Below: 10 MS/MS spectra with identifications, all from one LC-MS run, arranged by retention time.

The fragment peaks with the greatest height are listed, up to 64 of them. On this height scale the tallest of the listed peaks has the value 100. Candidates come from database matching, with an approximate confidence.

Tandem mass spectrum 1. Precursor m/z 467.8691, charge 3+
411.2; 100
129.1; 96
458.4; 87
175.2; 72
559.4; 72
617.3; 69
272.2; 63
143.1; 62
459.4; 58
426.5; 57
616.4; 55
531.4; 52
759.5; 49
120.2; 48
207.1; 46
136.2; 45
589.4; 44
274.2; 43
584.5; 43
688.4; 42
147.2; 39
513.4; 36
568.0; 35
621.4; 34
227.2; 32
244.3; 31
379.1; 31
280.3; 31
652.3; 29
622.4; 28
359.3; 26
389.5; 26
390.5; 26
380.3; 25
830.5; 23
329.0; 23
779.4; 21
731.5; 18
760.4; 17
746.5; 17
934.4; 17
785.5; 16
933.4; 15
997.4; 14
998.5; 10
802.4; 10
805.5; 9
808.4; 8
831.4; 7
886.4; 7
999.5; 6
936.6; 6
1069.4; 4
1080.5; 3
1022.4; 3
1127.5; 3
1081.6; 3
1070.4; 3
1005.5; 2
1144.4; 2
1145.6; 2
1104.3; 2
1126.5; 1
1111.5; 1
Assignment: VASFCDHM[Oxidation]FNSK
Estimated confidence: 90%
Theoretical neutral mass: 1400.5853 Da
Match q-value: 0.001
Assigned peaks: {"120.2": "Imm-F", "129.1": "y(1)-H2O", "143.1": "a(2)", "147.2": "y(1)", "411.2": "y(10)^3+", "616.4": "y(10)^2+", "779.4": "y(6)", "997.4": "y(8)", "998.5": "y(8) isotope", "1127.5": "y(9)-NH3", "1144.4": "y(9)", "1145.6": "y(9) isotope"}

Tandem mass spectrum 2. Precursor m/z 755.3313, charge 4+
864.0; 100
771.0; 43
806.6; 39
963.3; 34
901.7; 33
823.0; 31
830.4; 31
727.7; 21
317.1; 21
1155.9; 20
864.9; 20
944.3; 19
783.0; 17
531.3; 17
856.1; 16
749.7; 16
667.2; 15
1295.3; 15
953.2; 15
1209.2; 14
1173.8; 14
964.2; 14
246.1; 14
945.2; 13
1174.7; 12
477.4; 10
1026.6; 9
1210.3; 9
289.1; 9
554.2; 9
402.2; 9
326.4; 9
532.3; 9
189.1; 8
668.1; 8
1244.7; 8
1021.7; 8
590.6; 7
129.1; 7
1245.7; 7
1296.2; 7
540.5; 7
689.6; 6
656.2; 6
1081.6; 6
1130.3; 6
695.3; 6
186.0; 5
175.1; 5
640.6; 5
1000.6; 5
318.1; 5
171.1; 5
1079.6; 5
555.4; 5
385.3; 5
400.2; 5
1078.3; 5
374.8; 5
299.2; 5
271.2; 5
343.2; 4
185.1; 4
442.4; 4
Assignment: MGGAITAASCNHSSSMEEGEDSTFVTSRR
Estimated confidence: 99%
Theoretical neutral mass: 3017.2913 Da
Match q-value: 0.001
Protein match: Leucine zipper protein 1 (Luzp1, Q8R4U7)
Species: Mus musculus
Assigned peaks: {"171.1": "b(2)-H2O", "175.1": "y(1)", "189.1": "b(2)", "246.1": "b(3)", "289.1": "a(4)", "299.2": "b(4)-H2O", "317.1": "b(4)", "400.2": "y(3)-H2O", "402.2": "a(5)", "477.4": "y(8)^2+", "531.3": "b(6)", "783.0": "y(21)^3+", "806.6": "y(22)^3+", "830.4": "y(23)^3+", "864.0": "y(24)^3+", "901.7": "y(25)^3+", "953.2": "y(17)^2+", "963.3": "y(28)^3+", "1021.7": "y(18)^2+", "1130.3": "y(20)^2+", "1173.8": "y(21)^2+", "1209.2": "y(22)^2+", "1244.7": "y(23)^2+", "1295.3": "y(24)^2+"}

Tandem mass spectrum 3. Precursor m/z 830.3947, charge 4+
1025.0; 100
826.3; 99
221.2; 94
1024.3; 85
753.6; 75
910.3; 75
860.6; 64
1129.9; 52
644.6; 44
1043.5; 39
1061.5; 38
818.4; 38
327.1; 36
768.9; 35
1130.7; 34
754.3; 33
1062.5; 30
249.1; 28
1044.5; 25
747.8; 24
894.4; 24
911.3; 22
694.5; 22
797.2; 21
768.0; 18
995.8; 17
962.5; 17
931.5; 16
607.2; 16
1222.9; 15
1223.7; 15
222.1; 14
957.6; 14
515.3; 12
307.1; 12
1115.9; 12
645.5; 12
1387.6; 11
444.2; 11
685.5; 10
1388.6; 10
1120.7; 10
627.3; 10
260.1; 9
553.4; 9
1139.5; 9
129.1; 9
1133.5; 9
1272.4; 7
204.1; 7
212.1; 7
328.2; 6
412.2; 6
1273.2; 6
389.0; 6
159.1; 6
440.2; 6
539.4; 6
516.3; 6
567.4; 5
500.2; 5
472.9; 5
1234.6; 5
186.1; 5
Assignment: TFSDSTHVSVPNDIVGKGDKTSDLSSEAHCGK
Estimated confidence: 99%
Theoretical neutral mass: 3317.5470 Da
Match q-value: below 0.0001
Assigned peaks: {"129.1": "y(1)-H2O", "186.1": "y(2)-H2O", "204.1": "y(2)", "221.2": "a(2)", "249.1": "b(2)", "307.1": "y(3)", "389.0": "b(7)^2+", "444.2": "y(4)", "515.3": "y(5)", "516.3": "y(5) isotope", "567.4": "y(11)^2+", "607.2": "y(18)^3+", "627.3": "y(6)-NH3", "694.5": "b(13)^2+", "753.6": "y(22)^3+", "768.0": "y(15)^2+", "818.4": "y(8)", "826.3": "precursor-H2O^4+", "860.6": "y(17)^2+", "894.4": "y(26)^3+", "910.3": "y(18)^2+", "931.5": "y(9)", "957.6": "y(19)-H2O^2+", "962.5": "b(9)", "1024.3": "y(20)^2+ or y(30)^3+", "1043.5": "b(20)^2+ or b(10)-H2O", "1061.5": "b(10)", "1062.5": "b(10) isotope", "1120.7": "y(22)-H2O^2+", "1129.9": "y(22)^2+", "1133.5": "y(11)", "1222.9": "y(24)^2+", "1234.6": "y(12)", "1387.6": "b(13)", "1388.6": "b(13) isotope"}

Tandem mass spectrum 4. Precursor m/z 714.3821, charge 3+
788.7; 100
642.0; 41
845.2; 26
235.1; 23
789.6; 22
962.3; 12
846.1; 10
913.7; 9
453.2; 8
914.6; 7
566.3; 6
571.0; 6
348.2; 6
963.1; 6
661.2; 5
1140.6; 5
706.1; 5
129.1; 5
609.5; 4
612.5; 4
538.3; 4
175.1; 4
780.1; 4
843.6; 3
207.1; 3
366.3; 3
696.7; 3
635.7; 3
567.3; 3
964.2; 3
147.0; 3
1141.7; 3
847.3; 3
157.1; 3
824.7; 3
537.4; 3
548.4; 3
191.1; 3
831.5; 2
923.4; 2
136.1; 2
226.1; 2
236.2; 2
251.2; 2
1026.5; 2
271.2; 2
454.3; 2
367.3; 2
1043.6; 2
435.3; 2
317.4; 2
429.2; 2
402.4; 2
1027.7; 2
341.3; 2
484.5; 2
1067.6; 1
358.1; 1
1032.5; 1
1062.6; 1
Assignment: SMPHLPGTPRPASSLPPGSVR
Estimated confidence: 90%
Theoretical neutral mass: 2140.1211 Da
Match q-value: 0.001
Protein match: Ensconsin (Map7, O88735)
Species: Mus musculus
Assigned peaks: {"157.1": "y(1)-H2O", "175.1": "y(1)", "191.1": "a(2)", "453.2": "b(4)", "454.3": "b(4) isotope", "566.3": "b(5)", "567.3": "b(5) isotope", "642.0": "y(19)^3+", "661.2": "y(13)^2+", "788.7": "y(16)^2+", "845.2": "y(17)^2+", "913.7": "y(18)^2+", "962.3": "y(19)^2+", "1067.6": "y(11)"}

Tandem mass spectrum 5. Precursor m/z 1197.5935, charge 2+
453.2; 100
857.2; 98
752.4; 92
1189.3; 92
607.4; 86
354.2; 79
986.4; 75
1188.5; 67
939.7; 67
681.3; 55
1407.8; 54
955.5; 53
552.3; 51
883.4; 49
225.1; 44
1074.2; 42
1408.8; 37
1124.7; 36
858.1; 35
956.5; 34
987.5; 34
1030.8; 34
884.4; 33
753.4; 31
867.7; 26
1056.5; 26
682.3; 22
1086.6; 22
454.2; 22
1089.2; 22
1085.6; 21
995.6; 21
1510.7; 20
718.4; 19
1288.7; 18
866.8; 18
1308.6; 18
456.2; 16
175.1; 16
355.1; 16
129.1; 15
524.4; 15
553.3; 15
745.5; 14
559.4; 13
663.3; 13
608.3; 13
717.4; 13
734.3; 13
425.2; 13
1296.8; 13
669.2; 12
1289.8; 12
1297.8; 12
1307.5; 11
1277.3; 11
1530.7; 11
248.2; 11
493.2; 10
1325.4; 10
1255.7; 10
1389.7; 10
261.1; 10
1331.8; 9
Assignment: KLGEMWNNLSDNEKQPYVTK
Estimated confidence: 90%
Theoretical neutral mass: 2393.1685 Da
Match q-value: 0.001
Protein match: High mobility group protein B3 (Hmgb3, O54879)
Species: Mus musculus
Assigned peaks: {"129.1": "y(1)-H2O", "225.1": "b(2)-NH3", "248.2": "y(2)", "493.2": "y(4)-NH3", "559.4": "b(5)", "607.4": "y(5)", "608.3": "y(5) isotope", "717.4": "a(6) or y(6)-H2O", "718.4": "y(6)-NH3", "745.5": "b(6)", "955.5": "b(8)-H2O", "956.5": "b(8)-H2O isotope", "1074.2": "b(18)^2+", "1086.6": "b(9)", "1124.7": "b(19)^2+ or y(19)-H2O^2+", "1188.5": "precursor-H2O^2+", "1288.7": "b(11)", "1289.8": "b(11) isotope", "1308.6": "y(11)"}

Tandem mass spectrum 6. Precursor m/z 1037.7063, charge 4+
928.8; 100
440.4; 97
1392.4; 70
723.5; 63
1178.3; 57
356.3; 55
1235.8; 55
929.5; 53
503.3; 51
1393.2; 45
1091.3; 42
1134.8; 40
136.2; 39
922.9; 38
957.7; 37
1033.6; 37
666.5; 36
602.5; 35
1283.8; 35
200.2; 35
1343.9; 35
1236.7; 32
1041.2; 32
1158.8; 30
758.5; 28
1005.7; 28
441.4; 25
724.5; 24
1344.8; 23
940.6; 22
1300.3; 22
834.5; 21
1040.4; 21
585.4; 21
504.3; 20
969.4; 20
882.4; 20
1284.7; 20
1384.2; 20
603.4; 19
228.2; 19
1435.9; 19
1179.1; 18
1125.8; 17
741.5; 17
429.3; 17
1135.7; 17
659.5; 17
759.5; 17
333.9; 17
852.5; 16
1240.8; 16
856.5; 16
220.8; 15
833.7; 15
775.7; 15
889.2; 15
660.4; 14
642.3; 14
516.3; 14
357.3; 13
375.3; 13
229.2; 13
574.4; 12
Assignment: NLQFVGVNGGYESPSEDSSTAENSEHESTENEGPEPPAR
Estimated confidence: 99%
Theoretical neutral mass: 4146.7799 Da
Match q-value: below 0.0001
Protein match: KN motif and ankyrin repeat domain-containing protein 2 (Kank2, Q8BX02)
Species: Mus musculus
Assigned peaks: {"136.2": "Imm-Y", "200.2": "a(2)", "220.8": "y(4)^2+", "228.2": "b(2)", "333.9": "y(6)^2+", "356.3": "b(3)", "357.3": "b(3) isotope", "440.4": "y(4)", "441.4": "y(4) isotope", "503.3": "b(4)", "504.3": "b(4) isotope", "574.4": "a(5)", "585.4": "b(5)-NH3", "602.5": "b(5)", "642.3": "y(12)^2+ or b(6)-NH3", "659.5": "b(6)", "666.5": "y(6)", "723.5": "y(7)", "724.5": "y(7) isotope", "741.5": "b(7)-NH3", "758.5": "b(7)", "759.5": "b(7) isotope", "775.7": "y(14)^2+ or b(15)^2+", "834.5": "y(8)-H2O", "852.5": "y(8)", "928.8": "y(26)^3+", "929.5": "b(9)", "940.6": "y(17)^2+", "957.7": "y(27)^3+", "1033.6": "precursor-H2O^4+", "1040.4": "y(19)^2+", "1091.3": "y(20)^2+", "1134.8": "y(21)^2+", "1178.3": "y(22)^2+", "1235.8": "y(23)^2+ or b(24)^2+", "1283.8": "y(12)", "1284.7": "y(12) isotope", "1300.3": "y(24)^2+ or b(25)^2+", "1343.9": "y(25)^2+", "1392.4": "y(26)^2+", "1435.9": "y(27)^2+"}

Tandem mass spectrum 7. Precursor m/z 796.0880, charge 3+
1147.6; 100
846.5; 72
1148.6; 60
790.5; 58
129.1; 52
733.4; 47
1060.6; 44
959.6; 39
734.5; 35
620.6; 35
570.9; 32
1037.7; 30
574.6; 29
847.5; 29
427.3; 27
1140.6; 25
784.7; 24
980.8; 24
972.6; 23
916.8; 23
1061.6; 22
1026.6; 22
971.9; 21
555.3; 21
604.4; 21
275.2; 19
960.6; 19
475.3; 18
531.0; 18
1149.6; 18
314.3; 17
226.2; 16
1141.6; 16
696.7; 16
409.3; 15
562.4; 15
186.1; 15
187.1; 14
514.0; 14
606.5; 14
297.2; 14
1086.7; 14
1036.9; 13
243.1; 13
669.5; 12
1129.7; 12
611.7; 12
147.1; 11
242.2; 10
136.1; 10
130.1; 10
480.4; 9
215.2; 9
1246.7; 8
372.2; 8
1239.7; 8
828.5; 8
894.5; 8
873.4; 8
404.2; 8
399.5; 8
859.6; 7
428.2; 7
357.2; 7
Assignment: ANKLQNELDNVSTLLEEAEKK
Estimated confidence: 99%
Theoretical neutral mass: 2385.2387 Da
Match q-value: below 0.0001
Protein match: Myosin-10 (Myh10, Q61879)
Species: Mus musculus
Assigned peaks: {"129.1": "y(1)-H2O", "147.1": "y(1)", "186.1": "b(2)", "275.2": "y(2)", "297.2": "b(3)-NH3", "314.3": "b(3)", "404.2": "y(3)", "409.3": "b(4)-H2O", "427.3": "b(4)", "428.2": "b(4) isotope", "475.3": "y(4)", "480.4": "y(8)^2+", "514.0": "b(9)^2+", "531.0": "y(9)^2+", "555.3": "b(5)", "570.9": "b(10)^2+", "574.6": "y(10)^2+", "604.4": "y(5)", "620.6": "b(11)^2+", "669.5": "b(6)", "733.4": "y(6)", "828.5": "y(7)-H2O", "846.5": "y(7)", "847.5": "y(7) isotope", "859.6": "y(15)^2+", "894.5": "b(8)-NH3", "916.8": "y(16)^2+", "959.6": "y(8)", "960.6": "y(8) isotope", "980.8": "y(17)^2+", "1026.6": "b(9)", "1060.6": "y(9)", "1061.6": "y(9) isotope", "1140.6": "b(10)", "1141.6": "b(10) isotope", "1147.6": "y(10)", "1148.6": "y(10) isotope", "1239.7": "b(11)", "1246.7": "y(11)"}

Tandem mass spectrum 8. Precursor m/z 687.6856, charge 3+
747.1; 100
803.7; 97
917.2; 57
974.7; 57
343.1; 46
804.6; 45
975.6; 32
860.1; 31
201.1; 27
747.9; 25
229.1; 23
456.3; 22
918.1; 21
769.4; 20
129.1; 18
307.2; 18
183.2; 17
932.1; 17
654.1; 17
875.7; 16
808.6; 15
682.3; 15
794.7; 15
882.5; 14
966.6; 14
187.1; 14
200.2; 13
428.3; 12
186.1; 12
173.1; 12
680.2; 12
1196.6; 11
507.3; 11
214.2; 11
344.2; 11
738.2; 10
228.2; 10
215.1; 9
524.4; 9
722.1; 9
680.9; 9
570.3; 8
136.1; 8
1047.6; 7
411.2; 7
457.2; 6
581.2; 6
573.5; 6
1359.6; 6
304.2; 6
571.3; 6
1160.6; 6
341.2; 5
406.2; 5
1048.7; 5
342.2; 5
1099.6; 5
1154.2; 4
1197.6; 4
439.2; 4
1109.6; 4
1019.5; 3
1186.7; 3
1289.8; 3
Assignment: LDNLLGEVRDKWDTVCGK
Estimated confidence: 99%
Theoretical neutral mass: 2060.0361 Da
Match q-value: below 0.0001
Protein match: Microtubule-actin cross-linking factor 1, isoforms 6/7 (Macf1, Q69ZZ9)
Species: Mus musculus
Assigned peaks: {"129.1": "y(1)-H2O", "186.1": "y(2)-H2O", "187.1": "y(2)-NH3", "201.1": "a(2)", "229.1": "b(2)", "307.2": "y(3)", "343.1": "b(3)", "406.2": "y(4)", "428.3": "a(4)", "439.2": "b(4)-NH3", "456.3": "b(4)", "457.2": "b(4) isotope", "507.3": "y(5)", "654.1": "y(11)^2+", "747.1": "y(13)^2+", "769.4": "b(13)-NH3^2+ or b(13)-H2O^2+", "794.7": "y(14)-H2O^2+", "803.7": "y(14)^2+", "860.1": "y(15)^2+", "917.2": "y(16)^2+", "974.7": "y(17)^2+"}

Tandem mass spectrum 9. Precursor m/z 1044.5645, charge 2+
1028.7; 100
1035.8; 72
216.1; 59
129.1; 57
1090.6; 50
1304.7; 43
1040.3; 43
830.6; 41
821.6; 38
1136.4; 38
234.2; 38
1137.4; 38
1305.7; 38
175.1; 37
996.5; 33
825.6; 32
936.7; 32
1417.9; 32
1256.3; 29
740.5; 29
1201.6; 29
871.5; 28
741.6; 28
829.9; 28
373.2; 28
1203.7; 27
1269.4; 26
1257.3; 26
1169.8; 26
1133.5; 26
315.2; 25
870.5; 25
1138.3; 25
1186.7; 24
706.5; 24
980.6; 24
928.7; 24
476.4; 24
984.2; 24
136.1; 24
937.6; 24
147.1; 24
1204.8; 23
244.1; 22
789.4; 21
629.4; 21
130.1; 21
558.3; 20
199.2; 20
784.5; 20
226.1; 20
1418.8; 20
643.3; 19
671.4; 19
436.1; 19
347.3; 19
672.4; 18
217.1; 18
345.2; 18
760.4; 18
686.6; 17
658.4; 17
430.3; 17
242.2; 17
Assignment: SQVDQLLTISLREEELSK
Estimated confidence: 99%
Theoretical neutral mass: 2087.1110 Da
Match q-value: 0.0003
Assigned peaks: {"129.1": "y(1)-H2O", "147.1": "y(1)", "199.2": "b(2)-NH3", "216.1": "b(2)", "234.2": "y(2)", "315.2": "b(3)", "347.3": "y(3)", "430.3": "b(4)", "476.4": "y(4)", "558.3": "b(5)", "643.3": "a(6)", "671.4": "b(6)", "784.5": "b(7)", "871.5": "b(15)^2+", "980.6": "b(9)-H2O", "1035.8": "precursor-H2O^2+", "1090.6": "y(9)", "1186.7": "y(10)-NH3", "1203.7": "y(10)", "1204.8": "y(10) isotope", "1304.7": "y(11)", "1305.7": "y(11) isotope", "1417.9": "y(12)", "1418.8": "y(12) isotope"}

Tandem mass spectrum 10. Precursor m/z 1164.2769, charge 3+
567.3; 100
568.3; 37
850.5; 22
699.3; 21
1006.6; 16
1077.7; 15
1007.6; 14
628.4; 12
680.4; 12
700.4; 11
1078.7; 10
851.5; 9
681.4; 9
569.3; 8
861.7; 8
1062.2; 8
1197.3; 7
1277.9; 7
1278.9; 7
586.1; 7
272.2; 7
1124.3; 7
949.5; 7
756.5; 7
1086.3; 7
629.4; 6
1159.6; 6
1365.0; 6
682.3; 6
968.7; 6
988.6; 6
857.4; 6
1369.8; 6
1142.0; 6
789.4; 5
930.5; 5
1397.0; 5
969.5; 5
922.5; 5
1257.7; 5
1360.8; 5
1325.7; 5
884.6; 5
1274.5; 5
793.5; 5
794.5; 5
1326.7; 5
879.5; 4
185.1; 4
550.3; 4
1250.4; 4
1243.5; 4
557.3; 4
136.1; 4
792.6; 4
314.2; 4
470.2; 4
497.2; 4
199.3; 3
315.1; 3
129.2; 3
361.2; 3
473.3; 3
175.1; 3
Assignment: LEDQAAAPSSGGLGSLTPSAAGSTSSLAGVGLLPPTPR
Estimated confidence: 90%
Theoretical neutral mass: 3489.7951 Da
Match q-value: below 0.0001
Protein match: KN motif and ankyrin repeat domain-containing protein 2 (Kank2, Q8BX02)
Species: Mus musculus
Assigned peaks: {"175.1": "y(1)", "272.2": "y(2)", "470.2": "y(4)", "550.3": "y(5)-NH3", "557.3": "b(5)", "567.3": "y(5)", "568.3": "y(5) isotope", "628.4": "b(6)", "629.4": "b(6) isotope", "680.4": "y(6)", "699.3": "b(7)", "700.4": "b(7) isotope", "793.5": "y(7)", "850.5": "y(8)", "851.5": "y(8) isotope", "949.5": "y(9)", "968.7": "y(21)^2+", "988.6": "y(10)-H2O", "1006.6": "y(10)", "1077.7": "y(11)", "1078.7": "y(11) isotope"}

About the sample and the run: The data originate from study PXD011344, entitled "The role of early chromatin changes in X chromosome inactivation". Sample origin: Mus musculus. The study examines the order of chromatin and transcription changes during X chromosome loss of activity, induced by doxycycline-driven Xist expression in female mouse embryonic stem cells. To find HDAC3 interaction partners, anti-FLAG immunoprecipitations from endogenously 3xFLAG-tagged HDAC3 cells were compared with untagged parental cells by label-free mass spectrometry, in five replicates each. Digestion of the proteins employed trypsin. Recorded with HCD fragmentation (instrument: Orbitrap Fusion). Fragments were measured at unit resolution, so match them within 0.5 m/z.